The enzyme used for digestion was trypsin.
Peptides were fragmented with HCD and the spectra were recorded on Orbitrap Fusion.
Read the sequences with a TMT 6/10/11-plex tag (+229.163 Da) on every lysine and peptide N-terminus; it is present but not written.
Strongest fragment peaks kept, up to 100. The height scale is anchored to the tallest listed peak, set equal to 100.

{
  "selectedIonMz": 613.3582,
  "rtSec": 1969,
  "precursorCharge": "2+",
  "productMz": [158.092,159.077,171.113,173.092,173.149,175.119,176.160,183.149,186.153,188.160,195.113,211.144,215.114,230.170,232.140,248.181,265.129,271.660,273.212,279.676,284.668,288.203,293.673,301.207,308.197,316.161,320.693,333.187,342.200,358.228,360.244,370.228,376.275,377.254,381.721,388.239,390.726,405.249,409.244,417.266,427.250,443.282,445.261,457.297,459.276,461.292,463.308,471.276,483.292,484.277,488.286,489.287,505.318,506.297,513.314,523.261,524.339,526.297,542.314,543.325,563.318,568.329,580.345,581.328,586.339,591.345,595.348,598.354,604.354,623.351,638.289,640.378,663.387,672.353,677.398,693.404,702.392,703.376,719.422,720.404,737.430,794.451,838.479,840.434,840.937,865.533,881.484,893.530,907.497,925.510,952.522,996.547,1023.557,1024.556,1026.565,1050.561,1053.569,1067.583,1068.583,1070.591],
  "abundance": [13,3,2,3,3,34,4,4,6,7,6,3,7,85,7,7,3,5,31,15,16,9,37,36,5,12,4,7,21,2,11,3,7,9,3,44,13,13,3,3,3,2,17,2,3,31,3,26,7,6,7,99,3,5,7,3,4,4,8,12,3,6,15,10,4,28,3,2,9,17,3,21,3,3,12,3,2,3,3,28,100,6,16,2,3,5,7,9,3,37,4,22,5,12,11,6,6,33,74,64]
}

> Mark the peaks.
175.119 is y1, 232.140 is y2, 333.187 is y3, 543.325 is y5, 640.378 is y6, 320.693 is y6^2, 737.430 is y7, 838.479 is y8, 925.510 is y9, 301.207 is b1, 388.239 is b2, 489.287 is b3, 586.339 is b4, 893.530 is b7, 158.092 is y1-NH3, 215.114 is y2-NH3, 316.161 is y3-NH3, 526.297 is y5-NH3, 623.351 is y6-NH3, 719.422 is y7-H2O, 720.404 is y7-NH3, 907.497 is y9-H2O, 370.228 is b2-H2O, 471.276 is b3-H2O, 568.329 is b4-H2O, 273.212 is a1, 360.244 is a2, 461.292 is a3, 865.533 is a7, 604.354 is prec-H2O^2, 159.077 is int TG, 183.149 is int PI-CO, 195.113 is int PP, 211.144 is int PI, 308.197 is int PPI, 405.249 is int PPPI, 409.244 is int PPIT, 506.297 is int PPPIT, 563.318 is int PPPITG, 230.170 is whole tag

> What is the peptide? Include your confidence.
{"ASTPPPITGR": 0.99}

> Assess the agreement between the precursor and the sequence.
We calculate m/z 613.3587, so the error is -0.9 ppm.

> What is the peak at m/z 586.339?
m/z 586.339, ion b4, the first 4 residues (ASTP), charge 1+.

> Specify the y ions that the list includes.
y1, y2, y3, y5, y6, y7, y8 and y9.

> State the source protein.
Eukaryotic translation initiation factor 4 gamma 2 (dNAT1, Q5KTT4), residues 525 to 534 (not unique: other genes encoding it, 1).